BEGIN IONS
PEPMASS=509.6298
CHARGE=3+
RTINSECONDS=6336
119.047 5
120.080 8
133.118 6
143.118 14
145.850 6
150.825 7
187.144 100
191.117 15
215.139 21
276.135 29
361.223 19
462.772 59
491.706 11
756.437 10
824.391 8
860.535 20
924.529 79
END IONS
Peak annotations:
| m/z | ion |
|---|---|
| 756.44 | y(6) |
| 924.53 | y(8) |
| 462.77 | y(8) 2+ |
| 215.14 | b(2) |
| 860.54 | y(8)-CH4SO |
| 187.14 | a(2) |
| 276.14 | int AFG |
| 120.08 | immonium F |
Likeliest peptide: TLAFGIPAIM(ox)HVLK
Reliability: toss-up, 60%
Other possibilities: other (toss-up, 40%)

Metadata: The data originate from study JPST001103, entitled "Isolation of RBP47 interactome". The sample under study is from Arabidopsis thaliana. The proteins had been digested by trypsin. The data come from LTQ Orbitrap.